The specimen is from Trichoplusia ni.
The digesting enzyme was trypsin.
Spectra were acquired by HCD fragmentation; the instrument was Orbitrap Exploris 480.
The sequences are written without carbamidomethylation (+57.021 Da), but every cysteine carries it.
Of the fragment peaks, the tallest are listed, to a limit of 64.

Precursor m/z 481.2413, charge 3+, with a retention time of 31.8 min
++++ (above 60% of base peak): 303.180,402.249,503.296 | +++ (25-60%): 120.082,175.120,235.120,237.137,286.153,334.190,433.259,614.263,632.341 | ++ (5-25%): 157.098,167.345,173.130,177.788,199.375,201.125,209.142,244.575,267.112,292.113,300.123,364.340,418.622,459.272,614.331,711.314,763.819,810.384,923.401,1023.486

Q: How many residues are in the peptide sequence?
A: The peptide has 12 residues.

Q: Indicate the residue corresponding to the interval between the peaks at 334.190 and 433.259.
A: The spacing comes out at 99.069. That corresponds to valine (V), residue mass 99.068.

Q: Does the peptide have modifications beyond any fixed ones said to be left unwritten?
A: None to report.

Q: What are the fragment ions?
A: y1 at 175.120; y2 at 303.180; y3 at 402.249; y4 at 503.296; y5 at 632.341; b3 at 334.190; b4 at 433.259; b7 at 810.384; y2-NH3 at 286.153; y5-H2O at 614.331; internal TV-CO at 173.130; internal TV at 201.125; internal HV-CO at 209.142; internal PH at 235.120; internal HV at 237.137; internal PHVFDD at 711.314; imm. F at 120.082

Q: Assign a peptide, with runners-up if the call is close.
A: VPHVFDDETVQR, probability 0.99